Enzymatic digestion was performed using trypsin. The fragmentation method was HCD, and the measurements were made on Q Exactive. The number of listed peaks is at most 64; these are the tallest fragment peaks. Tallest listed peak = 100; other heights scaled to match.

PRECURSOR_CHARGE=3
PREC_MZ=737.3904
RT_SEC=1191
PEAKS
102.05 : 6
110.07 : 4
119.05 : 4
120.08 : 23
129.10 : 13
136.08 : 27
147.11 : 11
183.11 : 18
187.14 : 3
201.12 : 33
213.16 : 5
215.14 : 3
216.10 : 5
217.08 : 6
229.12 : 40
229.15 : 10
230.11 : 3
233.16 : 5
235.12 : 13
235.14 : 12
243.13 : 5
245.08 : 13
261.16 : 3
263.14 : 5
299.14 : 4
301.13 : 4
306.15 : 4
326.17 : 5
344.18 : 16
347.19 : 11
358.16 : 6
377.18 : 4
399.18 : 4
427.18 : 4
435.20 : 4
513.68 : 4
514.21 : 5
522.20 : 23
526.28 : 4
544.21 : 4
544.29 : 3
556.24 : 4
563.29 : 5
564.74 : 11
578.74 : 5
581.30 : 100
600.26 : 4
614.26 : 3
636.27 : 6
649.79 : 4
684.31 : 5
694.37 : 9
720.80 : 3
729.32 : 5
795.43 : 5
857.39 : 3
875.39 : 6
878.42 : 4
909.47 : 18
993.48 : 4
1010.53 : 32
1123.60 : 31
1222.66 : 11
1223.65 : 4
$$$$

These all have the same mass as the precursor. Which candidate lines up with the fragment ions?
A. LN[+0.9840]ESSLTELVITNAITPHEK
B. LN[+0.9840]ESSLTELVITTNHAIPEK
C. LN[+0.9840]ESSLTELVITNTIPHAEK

Answer: C, LN[+0.9840]ESSLTELVITNTIPHAEK.

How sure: near certain
Peak annotations:
* 147.11 = y1 +K
* 347.19 = y3 +AE
* 581.30 = y5 +PH
* 694.37 = y6 +I
* 795.43 = y7 +T
* 909.47 = y8 +N
* 1010.53 = y9 +T
* 1123.60 = y10 +I
* 1222.66 = y11 +V
* 229.12 = b2 +LN[+0.9840]
* 358.16 = b3 +E
* 875.39 = b8
* 129.10 = y1-H2O
* 563.29 = y5-H2O
* 993.48 = y9-NH3
* 427.18 = b4-H2O
* 514.21 = b5-H2O
* 729.32 = b7-NH3
* 857.39 = b8-H2O
* 201.12 = a2
* 187.14 = int. LT-CO
* 213.16 = int. LV
* 215.14 = int. LT
* 216.10 = int. TN
* 217.08 = int. ES
* 235.12 = int. PH
* 243.13 = int. EL
* 245.08 = int. N[+0.9840]E
* 306.15 = int. PHA
* 326.17 = int. LTE-H2O
* 344.18 = int. LTE
* 435.20 = int. PHAE
* 102.05 = immonium E
* 110.07 = immonium H